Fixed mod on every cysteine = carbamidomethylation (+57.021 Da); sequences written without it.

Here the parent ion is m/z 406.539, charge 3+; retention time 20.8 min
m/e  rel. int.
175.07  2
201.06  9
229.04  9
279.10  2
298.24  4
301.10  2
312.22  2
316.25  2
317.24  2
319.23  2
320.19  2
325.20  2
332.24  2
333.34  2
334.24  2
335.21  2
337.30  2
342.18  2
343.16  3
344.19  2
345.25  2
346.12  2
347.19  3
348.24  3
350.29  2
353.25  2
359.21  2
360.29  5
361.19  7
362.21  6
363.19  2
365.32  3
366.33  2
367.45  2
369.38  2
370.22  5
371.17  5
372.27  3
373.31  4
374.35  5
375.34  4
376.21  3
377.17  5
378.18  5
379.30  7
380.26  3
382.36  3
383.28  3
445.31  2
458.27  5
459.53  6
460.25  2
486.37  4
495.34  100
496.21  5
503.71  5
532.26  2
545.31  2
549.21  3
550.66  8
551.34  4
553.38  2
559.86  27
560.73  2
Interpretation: VEADENDKAVK
Match probability: 99%
Modifications: none | Formula: C50H84N14O21 | Theoretical neutral mass: 1216.5935 Da | Explained intensity: 44% | Bond coverage: 2 of 10 | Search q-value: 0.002 | Neutral mass: 1216.595 Da | Order taken from the database: A3-K11
Peak identities: 201.06 (a2), 229.04 (b2), 495.34 (y9++), 559.86 (y10++)

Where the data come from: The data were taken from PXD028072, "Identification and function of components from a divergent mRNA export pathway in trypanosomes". The biological material was derived from Trypanosoma cruzi Dm28c. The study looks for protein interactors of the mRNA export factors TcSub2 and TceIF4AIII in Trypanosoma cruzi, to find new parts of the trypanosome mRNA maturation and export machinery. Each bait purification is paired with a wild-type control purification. Experimental condition: strain: Dm28c; genotype: wild type. The sample was digested using trypsin. Acquisition was done on LTQ Orbitrap XL ETD. MS2 resolution: low (0.5 m/z tolerance).